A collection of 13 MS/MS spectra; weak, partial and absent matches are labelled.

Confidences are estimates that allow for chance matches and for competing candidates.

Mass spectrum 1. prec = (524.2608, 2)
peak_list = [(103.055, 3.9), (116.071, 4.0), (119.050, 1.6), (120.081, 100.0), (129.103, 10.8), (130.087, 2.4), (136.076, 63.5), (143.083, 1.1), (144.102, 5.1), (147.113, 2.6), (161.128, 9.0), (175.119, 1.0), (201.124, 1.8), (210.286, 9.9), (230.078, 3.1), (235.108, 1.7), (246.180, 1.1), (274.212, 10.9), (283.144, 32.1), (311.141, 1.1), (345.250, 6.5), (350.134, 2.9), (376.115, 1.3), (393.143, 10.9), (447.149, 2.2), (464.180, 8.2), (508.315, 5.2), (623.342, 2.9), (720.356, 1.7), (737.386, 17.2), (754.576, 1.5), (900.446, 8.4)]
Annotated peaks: none
Rank 1: no peptide assigned

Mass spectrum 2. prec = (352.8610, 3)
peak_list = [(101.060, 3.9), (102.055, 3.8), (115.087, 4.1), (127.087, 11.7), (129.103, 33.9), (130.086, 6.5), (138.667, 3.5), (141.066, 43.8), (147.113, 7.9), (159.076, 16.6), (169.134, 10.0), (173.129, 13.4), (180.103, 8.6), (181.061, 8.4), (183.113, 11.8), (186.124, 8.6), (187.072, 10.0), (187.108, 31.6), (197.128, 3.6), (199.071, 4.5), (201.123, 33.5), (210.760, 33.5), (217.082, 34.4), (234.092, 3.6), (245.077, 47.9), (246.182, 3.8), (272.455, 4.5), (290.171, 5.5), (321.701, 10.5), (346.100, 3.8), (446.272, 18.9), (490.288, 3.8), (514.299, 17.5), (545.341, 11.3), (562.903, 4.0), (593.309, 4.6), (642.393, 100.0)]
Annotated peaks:
y1 +K 147.113
y2 +E(me) 290.171
y3 +R 446.272
y4 +V 545.341
y5 +P 642.393
y5²⁺ 321.701
b2 +AD 187.072
y1-H2O 129.103
y1-NH3 130.086
a2 159.076
imm E 102.055
Rank 1: ADEVPVRE(me)K
Certainty: 85%
Other candidates: ADEVPVR(me)EK, 5%

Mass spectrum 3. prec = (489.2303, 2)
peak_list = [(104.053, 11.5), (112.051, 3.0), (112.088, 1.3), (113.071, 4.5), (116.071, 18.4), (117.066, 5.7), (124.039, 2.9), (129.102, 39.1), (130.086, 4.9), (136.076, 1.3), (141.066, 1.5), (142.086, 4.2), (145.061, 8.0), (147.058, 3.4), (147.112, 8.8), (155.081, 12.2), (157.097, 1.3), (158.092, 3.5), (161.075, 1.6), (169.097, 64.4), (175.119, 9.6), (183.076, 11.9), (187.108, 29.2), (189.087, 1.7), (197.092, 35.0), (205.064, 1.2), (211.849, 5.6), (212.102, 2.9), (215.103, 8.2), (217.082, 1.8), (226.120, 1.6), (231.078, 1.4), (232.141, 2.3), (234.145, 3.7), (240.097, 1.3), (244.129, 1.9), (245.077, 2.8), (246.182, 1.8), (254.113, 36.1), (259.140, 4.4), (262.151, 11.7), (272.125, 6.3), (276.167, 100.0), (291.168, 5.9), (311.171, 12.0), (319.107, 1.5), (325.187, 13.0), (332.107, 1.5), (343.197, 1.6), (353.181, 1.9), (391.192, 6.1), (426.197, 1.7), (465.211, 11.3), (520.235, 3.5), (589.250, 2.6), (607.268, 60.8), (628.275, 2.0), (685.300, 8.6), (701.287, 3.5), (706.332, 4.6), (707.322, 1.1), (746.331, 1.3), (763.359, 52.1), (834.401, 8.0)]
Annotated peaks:
y1 +R 175.119
y2 +T 276.167
y3 +D 391.192
y4 +E 520.235
y5 +S 607.268
y6 +V 706.332
y7 +G 763.359
y8 +A 834.401
b2 +E(me)A 215.103
b3 +G 272.125
y1-NH3 158.092
y2-NH3 259.140
y5-H2O 589.250
y7-NH3 746.331
b2-H2O 197.092
b3-H2O 254.113
b4-H2O 353.181
a1 116.071
a2 187.108
a3 244.129
internal GV-CO 129.102
internal GV 157.097
internal SE-CO 189.087
internal SE 217.082
internal ED 245.077
internal SED 332.107
imm R-NH3 112.088
Rank 1: E(me)AGVSEDTR
Certainty: 90%
Other candidates: none close

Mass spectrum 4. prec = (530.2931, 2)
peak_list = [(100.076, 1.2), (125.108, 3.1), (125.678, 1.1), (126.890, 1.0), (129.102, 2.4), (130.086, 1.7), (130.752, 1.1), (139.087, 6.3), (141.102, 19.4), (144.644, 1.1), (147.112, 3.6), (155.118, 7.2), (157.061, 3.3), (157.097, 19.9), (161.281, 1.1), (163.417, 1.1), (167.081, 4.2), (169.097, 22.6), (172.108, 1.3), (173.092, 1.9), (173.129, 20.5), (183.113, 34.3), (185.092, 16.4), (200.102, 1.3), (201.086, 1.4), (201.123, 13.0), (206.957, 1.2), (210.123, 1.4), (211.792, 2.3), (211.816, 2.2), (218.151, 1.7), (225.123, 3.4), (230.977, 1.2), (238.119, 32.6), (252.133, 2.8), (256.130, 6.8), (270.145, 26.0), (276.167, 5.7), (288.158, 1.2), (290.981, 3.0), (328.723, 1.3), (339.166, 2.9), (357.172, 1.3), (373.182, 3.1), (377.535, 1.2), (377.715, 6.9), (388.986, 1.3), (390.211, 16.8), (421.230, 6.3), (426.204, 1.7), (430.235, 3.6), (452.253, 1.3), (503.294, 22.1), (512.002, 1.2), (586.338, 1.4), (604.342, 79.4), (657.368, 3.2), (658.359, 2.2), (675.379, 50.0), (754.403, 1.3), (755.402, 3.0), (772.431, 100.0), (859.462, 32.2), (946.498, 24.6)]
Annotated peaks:
y2 +SR(me) 276.167
y3 +N 390.211
y4 +L 503.294
y5 +T 604.342
y6 +A 675.379
y7 +P 772.431
y8 +S 859.462
y8²⁺ 430.235
y9 +S 946.498
b2 +LS 201.123
b3 +S 288.158
y1-NH3 172.108
y3-NH3 373.182
y6-H2O 657.368
y7-NH3 755.402
y7-H2O²⁺ 377.715
y8-H2O²⁺ 421.230
b2-H2O 183.113
b3-H2O 270.145
a2 173.129
internal PA-CO 141.102
internal SP-CO 157.097
internal SP-H2O 167.081
internal PA 169.097
internal AT 173.092
internal SP 185.092
internal SPA-H2O 238.119
internal SPA 256.130
Rank 1: LSSPATLNSR(me)
Certainty: 90%
Other candidates: none close

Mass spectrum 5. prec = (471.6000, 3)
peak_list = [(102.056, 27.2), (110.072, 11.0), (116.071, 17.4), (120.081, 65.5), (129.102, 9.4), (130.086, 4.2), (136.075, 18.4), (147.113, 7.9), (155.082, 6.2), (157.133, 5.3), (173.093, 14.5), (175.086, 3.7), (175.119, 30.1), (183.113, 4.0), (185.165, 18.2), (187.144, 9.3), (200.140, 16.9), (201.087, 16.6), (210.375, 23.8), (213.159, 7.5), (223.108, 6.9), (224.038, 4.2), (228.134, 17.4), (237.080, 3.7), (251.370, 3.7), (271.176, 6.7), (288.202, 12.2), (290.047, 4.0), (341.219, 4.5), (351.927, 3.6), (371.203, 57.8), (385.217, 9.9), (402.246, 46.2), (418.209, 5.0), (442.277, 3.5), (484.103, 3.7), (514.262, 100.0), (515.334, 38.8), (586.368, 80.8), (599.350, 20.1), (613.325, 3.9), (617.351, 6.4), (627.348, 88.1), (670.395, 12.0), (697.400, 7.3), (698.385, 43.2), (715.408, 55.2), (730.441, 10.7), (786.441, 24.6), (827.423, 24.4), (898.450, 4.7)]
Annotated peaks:
y1 +R 175.119
y2 +L 288.202
y3 +N 402.246
y4 +L 515.334
y5 +A 586.368
y6 +E 715.408
y7 +A 786.441
b3 +RVD 371.203
b4 +E(me) 514.262
b5 +L 627.348
b6 +A 698.385
b7 +E 827.423
b8 +A 898.450
y2-NH3 271.176
y3-NH3 385.217
y6-H2O 697.400
b2-NH3²⁺ 120.081
a5 599.350
internal AE-CO 173.093
internal LN-CO 200.140
internal AE 201.087
internal LN 228.134
internal LNL 341.219
imm E 102.056
Rank 1: RVDE(me)LAEALNLR
Certainty: 85%
Other candidates: anything else, 15%

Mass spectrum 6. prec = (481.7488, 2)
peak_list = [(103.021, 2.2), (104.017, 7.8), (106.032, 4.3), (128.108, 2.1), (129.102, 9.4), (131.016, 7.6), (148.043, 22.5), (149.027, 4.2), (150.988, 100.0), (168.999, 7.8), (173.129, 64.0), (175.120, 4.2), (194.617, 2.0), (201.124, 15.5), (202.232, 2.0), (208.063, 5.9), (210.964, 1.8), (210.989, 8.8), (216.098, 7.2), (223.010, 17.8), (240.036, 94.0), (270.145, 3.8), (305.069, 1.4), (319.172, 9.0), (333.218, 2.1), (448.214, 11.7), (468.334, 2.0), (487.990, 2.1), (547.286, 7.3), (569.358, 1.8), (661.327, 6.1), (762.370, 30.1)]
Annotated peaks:
y1 +R 175.120
y3 +SG 319.172
y4 +E 448.214
y5 +V 547.286
y6 +N 661.327
y7 +T 762.370
b2 +SI 201.124
y4-NH3²⁺ 216.098
a2 173.129
Rank 1: SITNVESGR
Certainty: 99%
Other candidates: none close

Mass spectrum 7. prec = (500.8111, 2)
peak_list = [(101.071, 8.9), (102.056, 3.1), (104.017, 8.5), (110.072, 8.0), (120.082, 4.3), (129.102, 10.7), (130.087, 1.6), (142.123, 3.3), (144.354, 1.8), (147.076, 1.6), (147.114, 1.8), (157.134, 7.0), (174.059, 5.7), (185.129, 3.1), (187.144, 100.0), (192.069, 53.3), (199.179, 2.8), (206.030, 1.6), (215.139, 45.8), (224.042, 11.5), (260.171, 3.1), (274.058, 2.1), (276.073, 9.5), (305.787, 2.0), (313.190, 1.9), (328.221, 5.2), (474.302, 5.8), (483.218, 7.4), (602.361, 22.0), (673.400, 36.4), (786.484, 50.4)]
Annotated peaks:
y2 +AR(me) 260.171
y4 +TL 474.302
y5 +Q 602.361
y6 +A 673.400
y7 +L 786.484
b2 +TL 215.139
b3 +L 328.221
a2 187.144
internal LA-CO 157.134
internal LA 185.129
imm Q 101.071
Rank 1: TLLAQTLAR(me)
Certainty: 85%
Other candidates: anything else, 15%

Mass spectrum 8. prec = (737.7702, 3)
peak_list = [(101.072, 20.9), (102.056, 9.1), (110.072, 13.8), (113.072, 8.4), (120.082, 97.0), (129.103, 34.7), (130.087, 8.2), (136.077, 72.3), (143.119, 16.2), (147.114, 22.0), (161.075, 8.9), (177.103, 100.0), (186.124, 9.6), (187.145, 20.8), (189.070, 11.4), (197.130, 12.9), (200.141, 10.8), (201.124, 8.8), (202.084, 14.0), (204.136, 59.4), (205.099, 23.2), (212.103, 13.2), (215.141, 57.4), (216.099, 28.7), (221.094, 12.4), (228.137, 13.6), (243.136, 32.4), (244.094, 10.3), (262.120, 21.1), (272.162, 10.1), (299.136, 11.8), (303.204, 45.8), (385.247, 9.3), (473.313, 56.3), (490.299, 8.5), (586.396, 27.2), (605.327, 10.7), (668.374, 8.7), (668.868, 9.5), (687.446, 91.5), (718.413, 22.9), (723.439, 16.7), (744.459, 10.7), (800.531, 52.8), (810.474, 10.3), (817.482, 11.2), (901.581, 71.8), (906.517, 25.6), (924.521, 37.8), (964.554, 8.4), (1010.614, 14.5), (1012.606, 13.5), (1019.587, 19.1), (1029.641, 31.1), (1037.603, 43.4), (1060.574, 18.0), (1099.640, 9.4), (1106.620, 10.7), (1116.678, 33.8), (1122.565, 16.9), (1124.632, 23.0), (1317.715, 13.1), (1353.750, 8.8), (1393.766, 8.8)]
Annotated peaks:
y1 +K 147.114
y6 687.446
b2 +LS 201.124
b4 +IA 385.247
b15 1353.750
y1-H2O 129.103
y1-NH3 130.087
b15-H2O²⁺ 668.374
b15-NH3²⁺ 668.868
b18-H2O²⁺ 817.482
imm E 102.056
Rank 1: LSIAIDGPAAAGKSTVAKIVAEK via the M+1 peak
Certainty: 30%
Other candidates: anything else, 70%

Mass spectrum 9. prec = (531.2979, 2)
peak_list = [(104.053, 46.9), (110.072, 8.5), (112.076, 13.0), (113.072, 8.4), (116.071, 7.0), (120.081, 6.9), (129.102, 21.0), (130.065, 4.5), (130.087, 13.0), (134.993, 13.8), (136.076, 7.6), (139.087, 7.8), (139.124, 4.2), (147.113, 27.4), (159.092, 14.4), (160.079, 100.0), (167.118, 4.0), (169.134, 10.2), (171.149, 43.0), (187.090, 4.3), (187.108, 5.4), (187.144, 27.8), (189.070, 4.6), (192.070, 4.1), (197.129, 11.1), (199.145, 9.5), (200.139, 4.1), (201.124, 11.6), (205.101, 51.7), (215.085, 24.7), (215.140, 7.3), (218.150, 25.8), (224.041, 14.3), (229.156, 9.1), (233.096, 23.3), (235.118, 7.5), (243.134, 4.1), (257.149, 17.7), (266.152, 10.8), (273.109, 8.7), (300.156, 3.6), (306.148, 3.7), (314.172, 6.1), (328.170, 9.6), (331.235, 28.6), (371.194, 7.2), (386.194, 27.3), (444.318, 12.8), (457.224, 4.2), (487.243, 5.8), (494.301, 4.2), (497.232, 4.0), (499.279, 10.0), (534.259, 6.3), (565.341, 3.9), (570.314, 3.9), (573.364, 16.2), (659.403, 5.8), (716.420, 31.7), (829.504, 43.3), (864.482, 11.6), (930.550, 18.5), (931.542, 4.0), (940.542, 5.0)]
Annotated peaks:
y1 +K 147.113
y2 +A 218.150
y3 +L 331.235
y4 +I 444.318
y5 +E 573.364
y6 +E(me) 716.420
y7 +L 829.504
y8 +T 930.550
b2 +MT 233.096
y1-H2O 129.102
y1-NH3 130.087
y2-H2O 200.139
y2-NH3 201.124
b2-H2O 215.085
b3-H2O 328.170
a2 205.101
internal TL-CO 187.144
internal TL-H2O 197.129
internal TL 215.140
internal LE(me)-CO 229.156
internal EI 243.134
internal LE(me) 257.149
internal E(me)E 273.109
internal LE(me)E 386.194
internal TLE(me)E 487.243
internal LE(me)EI 499.279
imm M 104.053
Rank 1: MTLE(me)EILAK
Certainty: 85%
Other candidates: anything else, 15%

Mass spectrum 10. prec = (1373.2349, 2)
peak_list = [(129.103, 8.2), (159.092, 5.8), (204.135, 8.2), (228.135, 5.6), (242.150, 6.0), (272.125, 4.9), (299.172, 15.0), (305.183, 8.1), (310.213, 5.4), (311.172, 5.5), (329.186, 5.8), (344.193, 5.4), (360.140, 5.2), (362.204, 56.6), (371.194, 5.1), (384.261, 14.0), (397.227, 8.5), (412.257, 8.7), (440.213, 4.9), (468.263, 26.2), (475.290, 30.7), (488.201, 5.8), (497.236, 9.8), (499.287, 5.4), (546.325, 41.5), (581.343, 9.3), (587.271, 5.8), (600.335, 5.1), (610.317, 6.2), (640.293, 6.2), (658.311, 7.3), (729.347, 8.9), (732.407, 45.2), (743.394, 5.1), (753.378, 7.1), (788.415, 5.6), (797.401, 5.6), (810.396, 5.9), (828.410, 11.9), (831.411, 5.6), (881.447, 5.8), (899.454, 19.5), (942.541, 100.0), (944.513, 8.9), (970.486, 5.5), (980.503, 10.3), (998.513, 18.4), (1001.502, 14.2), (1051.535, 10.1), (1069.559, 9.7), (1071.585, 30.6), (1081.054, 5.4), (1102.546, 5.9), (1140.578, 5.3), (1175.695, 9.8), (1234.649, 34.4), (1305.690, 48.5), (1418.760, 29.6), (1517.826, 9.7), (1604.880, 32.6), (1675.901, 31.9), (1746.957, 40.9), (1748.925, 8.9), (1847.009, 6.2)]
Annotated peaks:
y2 +GK 204.135
y3 +T 305.183
y4 +G 362.204
y5 +I 475.290
y6 +A 546.325
y7 +W 732.407
y9 +PI 942.541
y10 +E 1071.585
y11 +Y 1234.649
y12 +A 1305.690
y13 +I 1418.760
y14 +V 1517.826
y15 +S 1604.880
y16 +A 1675.901
y17 +A 1746.957
b9 899.454
b10 +V 998.513
b11 +A 1069.559
b12 +A 1140.578
y1-H2O 129.103
y4-H2O 344.193
b8-H2O 753.378
b9-H2O 881.447
b10-H2O 980.503
b11-H2O 1051.535
internal QV 228.135
internal LAG 242.150
internal QVA 299.172
internal PIW 397.227
internal PIWA 468.263
internal PIWAI 581.343
imm W 159.092
Rank 1: ALAGLSEEQVAASVIAYEPIWAIGTGK via the M+1 peak
Certainty: 99%
Other candidates: none close

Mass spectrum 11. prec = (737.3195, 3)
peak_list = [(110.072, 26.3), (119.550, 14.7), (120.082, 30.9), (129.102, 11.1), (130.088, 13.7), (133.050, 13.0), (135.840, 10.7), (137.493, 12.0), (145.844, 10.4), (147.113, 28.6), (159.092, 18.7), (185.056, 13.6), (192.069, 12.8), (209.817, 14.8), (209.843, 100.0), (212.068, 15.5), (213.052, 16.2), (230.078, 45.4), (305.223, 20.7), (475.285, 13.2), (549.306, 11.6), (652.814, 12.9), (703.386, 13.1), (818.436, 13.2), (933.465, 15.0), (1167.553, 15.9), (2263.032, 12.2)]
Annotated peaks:
y1 +K 147.113
y4 +QSL 475.285
y6 +LD 703.386
y7 +D 818.436
y8 +N(deam) 933.465
y10 +FS 1167.553
y11²⁺ +H 652.814
b2 +DN 230.078
y1-H2O 129.102
y1-NH3 130.088
b2-H2O 212.068
b2-NH3 213.052
imm H 110.072
imm F 120.082
imm W 159.092
Rank 1: DNNNFDWHFSN(deam)DLDQSLK
Certainty: 85%
Other candidates: anything else, 15%

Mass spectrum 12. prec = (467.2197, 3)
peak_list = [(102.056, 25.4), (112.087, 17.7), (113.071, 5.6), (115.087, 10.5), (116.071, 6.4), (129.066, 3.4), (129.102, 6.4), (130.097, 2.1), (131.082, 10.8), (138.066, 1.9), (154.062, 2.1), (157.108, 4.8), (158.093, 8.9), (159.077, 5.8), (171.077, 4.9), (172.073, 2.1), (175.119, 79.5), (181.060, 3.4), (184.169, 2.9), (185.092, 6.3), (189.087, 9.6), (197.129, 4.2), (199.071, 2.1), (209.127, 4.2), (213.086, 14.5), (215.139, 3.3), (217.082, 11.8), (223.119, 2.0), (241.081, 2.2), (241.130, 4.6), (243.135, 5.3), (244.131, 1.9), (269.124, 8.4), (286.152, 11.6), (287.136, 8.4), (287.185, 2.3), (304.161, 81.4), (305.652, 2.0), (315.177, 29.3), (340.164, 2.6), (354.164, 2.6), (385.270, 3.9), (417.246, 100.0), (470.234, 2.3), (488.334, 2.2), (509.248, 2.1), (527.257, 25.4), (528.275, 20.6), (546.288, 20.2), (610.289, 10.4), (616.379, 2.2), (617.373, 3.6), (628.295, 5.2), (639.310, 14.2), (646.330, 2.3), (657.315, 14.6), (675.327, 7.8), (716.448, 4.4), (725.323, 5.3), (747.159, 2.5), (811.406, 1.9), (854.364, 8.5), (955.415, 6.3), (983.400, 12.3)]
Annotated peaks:
y1 +R 175.119
y2 +E 304.161
y3 +I 417.246
y3²⁺ 209.127
y4 +E 546.288
y5 +E 675.327
b2 +GT 159.077
b3 +R 315.177
b3²⁺ 158.093
b5 +PD 527.257
b7 +TN(-nh3) 725.323
b8 +E 854.364
b9 +E 983.400
y1-H2O 157.108
y2-H2O 286.152
y2-NH3 287.136
y4-H2O 528.275
y5-H2O 657.315
b5-H2O 509.248
b6-H2O 610.289
b6-H2O²⁺ 305.652
a2 131.082
a3 287.185
a9 955.415
internal TN(-nh3)-CO 171.077
internal TN(-nh3)-H2O 181.060
internal PD-CO 185.092
internal DT-CO 189.087
internal TN(-nh3) 199.071
internal PD 213.086
internal EI-CO 215.139
internal DT 217.082
internal EI 243.135
internal TRPD 470.234
imm E 102.056
imm R-NH3 112.087
Rank 1: GTRPDTN(-nh3)EEIER
Certainty: 75%
Other candidates: anything else, 25%

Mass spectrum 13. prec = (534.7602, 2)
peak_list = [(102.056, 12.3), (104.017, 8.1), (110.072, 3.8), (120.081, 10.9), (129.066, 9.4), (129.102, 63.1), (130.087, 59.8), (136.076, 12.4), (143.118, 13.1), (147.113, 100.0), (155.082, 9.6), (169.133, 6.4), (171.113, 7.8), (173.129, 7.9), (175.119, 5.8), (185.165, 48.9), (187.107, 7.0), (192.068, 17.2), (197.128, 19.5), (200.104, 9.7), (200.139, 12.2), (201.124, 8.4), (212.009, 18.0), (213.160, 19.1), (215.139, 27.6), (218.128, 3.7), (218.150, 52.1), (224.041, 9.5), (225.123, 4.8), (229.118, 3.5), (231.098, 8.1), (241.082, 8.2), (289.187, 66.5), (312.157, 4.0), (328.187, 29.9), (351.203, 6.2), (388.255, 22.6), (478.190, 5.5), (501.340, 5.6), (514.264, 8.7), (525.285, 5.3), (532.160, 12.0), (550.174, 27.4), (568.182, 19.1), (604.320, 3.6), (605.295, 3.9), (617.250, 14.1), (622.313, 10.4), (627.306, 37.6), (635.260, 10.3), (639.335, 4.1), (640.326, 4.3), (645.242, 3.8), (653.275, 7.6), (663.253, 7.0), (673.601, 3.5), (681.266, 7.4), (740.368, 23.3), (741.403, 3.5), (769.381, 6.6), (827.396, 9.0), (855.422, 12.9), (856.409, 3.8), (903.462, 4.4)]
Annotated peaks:
y1 +K 147.113
y2 +A 218.150
y3 +A 289.187
y4 +V 388.255
y5 +I 501.340
y6 +D(al) 640.326
b5 568.182
b6 +I 681.266
y1-H2O 129.102
y1-NH3 130.087
y2-H2O 200.139
y2-NH3 201.124
y6-H2O 622.313
b2-H2O 241.082
b5-H2O 550.174
b6-H2O 663.253
a1 102.056
a2 231.098
a6 653.275
internal GL-CO 143.118
internal GL 171.113
internal IV-CO 185.165
internal IV 213.160
Rank 1: EEGLDIVAAK + an aluminium ion in place of three protons (+23.958 Da) (site open)
Certainty: 90%
Other candidates: none close

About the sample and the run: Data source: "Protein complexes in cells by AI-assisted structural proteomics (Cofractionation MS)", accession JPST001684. Sampled organism(s): Bacillus subtilis subsp. subtilis str. 168. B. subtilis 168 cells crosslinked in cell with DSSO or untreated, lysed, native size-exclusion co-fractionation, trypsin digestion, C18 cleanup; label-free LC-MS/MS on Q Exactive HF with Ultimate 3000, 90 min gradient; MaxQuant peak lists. Protein cleavage by trypsin.